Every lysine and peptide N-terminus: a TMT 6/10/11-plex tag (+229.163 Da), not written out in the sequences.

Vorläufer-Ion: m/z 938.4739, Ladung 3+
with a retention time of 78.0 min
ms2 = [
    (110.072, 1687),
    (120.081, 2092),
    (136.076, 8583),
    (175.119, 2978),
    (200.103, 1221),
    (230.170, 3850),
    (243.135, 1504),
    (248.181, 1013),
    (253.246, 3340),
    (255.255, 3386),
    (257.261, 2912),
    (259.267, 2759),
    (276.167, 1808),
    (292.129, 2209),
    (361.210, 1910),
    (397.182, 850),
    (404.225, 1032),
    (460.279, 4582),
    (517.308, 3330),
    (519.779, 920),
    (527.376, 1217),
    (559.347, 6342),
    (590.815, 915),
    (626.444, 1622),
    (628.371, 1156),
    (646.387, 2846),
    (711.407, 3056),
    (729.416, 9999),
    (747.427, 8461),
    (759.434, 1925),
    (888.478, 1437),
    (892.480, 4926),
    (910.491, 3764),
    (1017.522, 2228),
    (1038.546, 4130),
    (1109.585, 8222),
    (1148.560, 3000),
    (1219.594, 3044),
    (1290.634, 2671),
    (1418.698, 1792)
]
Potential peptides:
1. MVVSTYQAASGAGAAAMEELELQTR (0.99)
Elemental formula: C116[13C]4H198N31[15N]O41S2 | Error: +2.1 ppm | Share of listed intensity explained: 77% | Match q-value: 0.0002 | Protein: aspartate-semialdehyde dehydrogenase (KIW84_070154, A0A9D4VFF3) | Residues: 193-217 | Measured neutral mass: 2812.400 Da
Peak identities:
* 175.119 = y1
* 276.167 = y2
* 404.225 = y3
* 517.308 = y4
* 759.434 = y6
* 888.478 = y7
* 1017.522 = y8
* 1148.560 = y9
* 1219.594 = y10
* 1290.634 = y11
* 1418.698 = y13
* 361.210 = b1
* 460.279 = b2
* 559.347 = b3
* 747.427 = b5
* 910.491 = b6
* 1038.546 = b7
* 1109.585 = b8
* 628.371 = b4-H2O
* 729.416 = b5-H2O
* 892.480 = b6-H2O
* 200.103 = int QA
* 243.135 = int EL
* 292.129 = int YQ
* 136.076 = immonium Y
* 230.170 = whole tag

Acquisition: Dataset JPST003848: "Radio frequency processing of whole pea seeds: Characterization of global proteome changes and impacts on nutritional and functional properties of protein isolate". Source organism: Lathyrus oleraceus subsp. oleraceus. Recorded for this sample: material: seed protein isolate. Protease used: trypsin. Measurements were performed with Q Exactive as the instrument.